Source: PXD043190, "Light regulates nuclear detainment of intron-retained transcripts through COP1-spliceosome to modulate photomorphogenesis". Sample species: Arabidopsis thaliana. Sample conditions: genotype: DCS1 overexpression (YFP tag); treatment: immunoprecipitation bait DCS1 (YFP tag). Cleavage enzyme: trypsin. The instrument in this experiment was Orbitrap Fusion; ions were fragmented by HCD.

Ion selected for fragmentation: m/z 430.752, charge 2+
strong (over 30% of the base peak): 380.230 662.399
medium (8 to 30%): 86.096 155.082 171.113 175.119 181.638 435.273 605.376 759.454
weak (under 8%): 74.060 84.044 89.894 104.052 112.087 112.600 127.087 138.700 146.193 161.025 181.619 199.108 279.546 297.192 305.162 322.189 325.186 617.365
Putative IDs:
  TPGGLIFR: 99%
Modifications: none; Formula: C40H65N11O10; Theoretical neutral mass: 859.4916 Da; Share of listed intensity explained: 84%; Backbone bonds with an ion: 6 of 7; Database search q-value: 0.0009; Measured neutral mass: 859.489 Da
Peaks accounted for: [(74.06, "a1"), (86.10, "Imm-L/I"), (112.09, "Imm-R-NH3"), (127.09, "internal PG-CO"), (155.08, "internal PG"), (171.11, "a2"), (175.12, "y1"), (199.11, "b2"), (305.16, "y2-NH3"), (322.19, "y2"), (325.19, "internal PGGL"), (380.23, "y7++"), (435.27, "y3"), (605.38, "y5"), (662.40, "y6"), (759.45, "y7")]